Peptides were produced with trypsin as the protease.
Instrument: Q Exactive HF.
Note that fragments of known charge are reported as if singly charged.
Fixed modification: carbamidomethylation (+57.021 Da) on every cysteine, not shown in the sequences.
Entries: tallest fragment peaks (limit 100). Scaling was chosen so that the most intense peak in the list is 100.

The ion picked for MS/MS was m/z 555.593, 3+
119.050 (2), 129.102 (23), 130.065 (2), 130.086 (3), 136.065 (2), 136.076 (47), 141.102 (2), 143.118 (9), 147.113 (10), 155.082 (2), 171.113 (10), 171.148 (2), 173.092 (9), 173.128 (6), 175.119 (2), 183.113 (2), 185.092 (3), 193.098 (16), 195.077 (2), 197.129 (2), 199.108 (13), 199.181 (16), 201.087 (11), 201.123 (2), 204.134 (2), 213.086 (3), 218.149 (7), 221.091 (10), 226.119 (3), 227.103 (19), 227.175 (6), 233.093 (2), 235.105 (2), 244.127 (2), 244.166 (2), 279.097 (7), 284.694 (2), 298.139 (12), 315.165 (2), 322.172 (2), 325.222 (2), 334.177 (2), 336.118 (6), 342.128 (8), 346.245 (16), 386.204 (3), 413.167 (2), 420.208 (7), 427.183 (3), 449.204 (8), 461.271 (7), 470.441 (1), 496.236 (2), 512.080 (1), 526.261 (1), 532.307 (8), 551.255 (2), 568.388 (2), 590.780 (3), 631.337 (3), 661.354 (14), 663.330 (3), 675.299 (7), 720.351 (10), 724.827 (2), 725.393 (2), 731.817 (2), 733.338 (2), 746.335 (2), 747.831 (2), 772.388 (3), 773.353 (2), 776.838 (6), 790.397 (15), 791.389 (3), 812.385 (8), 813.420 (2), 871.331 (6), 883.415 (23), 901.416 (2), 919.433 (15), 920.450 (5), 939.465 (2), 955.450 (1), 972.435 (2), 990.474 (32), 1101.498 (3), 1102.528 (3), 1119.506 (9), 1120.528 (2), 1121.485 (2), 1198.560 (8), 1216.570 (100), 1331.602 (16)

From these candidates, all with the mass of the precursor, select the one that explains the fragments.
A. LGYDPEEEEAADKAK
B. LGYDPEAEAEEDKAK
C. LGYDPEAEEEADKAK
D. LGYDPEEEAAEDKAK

C

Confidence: confident, 99%
Peak identities:
y1-H2O	129.102
y1-NH3	130.086
immonium Y	136.076
a2	143.118
y1	147.113
b2	171.113
int. EA-CO	173.092
int. DP-CO	185.092
int. GY-CO	193.098
int. PE-CO	199.108
int. EA	201.087
y2-NH3	201.123
int. DP	213.086
y2	218.149
int. GY	221.091
int. PE	227.103
int. DK	244.127
int. YD	279.097
int. PEA	298.139
int. ADK	315.165
y6-H2O²⁺	322.172
b3	334.177
int. GYD	336.118
int. DPE	342.128
y3	346.245
int. ADKA	386.204
int. DPEA	413.167
int. PEAE	427.183
b4	449.204
y4	461.271
y5	532.307
y10-H2O²⁺	551.255
y6	661.354
b6	675.299
b7	746.335
y13²⁺	747.831
y7-H2O	772.388
y7	790.397
y8-H2O	901.416
y8	919.433
y9	990.474
y10-H2O	1101.498
y10	1119.506
y11-H2O	1198.560
y11	1216.570
y12	1331.602